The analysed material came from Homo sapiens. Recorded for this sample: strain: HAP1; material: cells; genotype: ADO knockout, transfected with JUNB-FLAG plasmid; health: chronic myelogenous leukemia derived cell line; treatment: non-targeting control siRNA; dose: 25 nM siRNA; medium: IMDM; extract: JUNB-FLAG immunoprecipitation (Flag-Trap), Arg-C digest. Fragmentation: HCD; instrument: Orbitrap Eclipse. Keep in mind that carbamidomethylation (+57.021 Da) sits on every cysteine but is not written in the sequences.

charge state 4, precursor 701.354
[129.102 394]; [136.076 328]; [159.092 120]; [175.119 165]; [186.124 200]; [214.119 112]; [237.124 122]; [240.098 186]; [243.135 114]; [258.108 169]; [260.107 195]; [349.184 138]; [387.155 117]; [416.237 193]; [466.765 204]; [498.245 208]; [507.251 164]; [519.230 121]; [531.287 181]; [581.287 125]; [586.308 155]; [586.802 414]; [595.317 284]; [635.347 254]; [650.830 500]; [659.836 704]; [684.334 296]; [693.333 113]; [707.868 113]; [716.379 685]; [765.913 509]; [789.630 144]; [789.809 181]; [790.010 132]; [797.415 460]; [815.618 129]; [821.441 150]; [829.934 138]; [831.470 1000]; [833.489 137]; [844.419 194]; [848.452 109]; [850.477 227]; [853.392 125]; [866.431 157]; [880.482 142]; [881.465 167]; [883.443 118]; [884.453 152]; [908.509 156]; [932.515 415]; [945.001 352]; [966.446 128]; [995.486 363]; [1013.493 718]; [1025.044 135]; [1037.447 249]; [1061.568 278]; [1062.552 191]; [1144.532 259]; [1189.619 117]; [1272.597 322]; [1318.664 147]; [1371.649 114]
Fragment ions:
175.119	y1 +R
349.184	y3 +SS
635.347	y6 +SAK
831.470	y8 +PV
416.237	y8(2+)
932.515	y9 +T
466.765	y9(2+)
1061.568	y10 +E
531.287	y10(2+)
1189.619	y11 +Q
595.317	y11(2+)
1318.664	y12 +E
659.836	y12(2+)
716.379	y13(2+) +I
765.913	y14(2+) +V
829.934	y15(2+) +Q
684.334	b7
797.415	b8 +L
884.453	b9 +S
1013.493	b10 +E
507.251	b10(2+)
1144.532	b11 +M
1272.597	b12 +Q
1371.649	b13 +V
586.308	y11-H2O(2+)
586.802	y11-NH3(2+)
650.830	y12-H2O(2+)
707.868	y13-NH3(2+)
821.441	y15-NH3(2+)
866.431	b9-H2O
995.486	b10-H2O
498.245	b10-H2O(2+)
240.098	internal EQ-H2O
243.135	internal IE
258.108	internal EQ
260.107	internal MQ
387.155	internal EQE
Candidate: SSVSHSVLSEMQVIEQETPVSAKSSR (confidence 99%)
Chemical formula: C116H196N34O44S
Explained intensity: 70%
Cleavages seen: 15 of 25
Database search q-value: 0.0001
Protein: ADP-ribosylation factor GTPase-activating protein 2 (ARFGAP2, Q8N6H7)
Location: 314-339
Observed mass: 2801.387 Da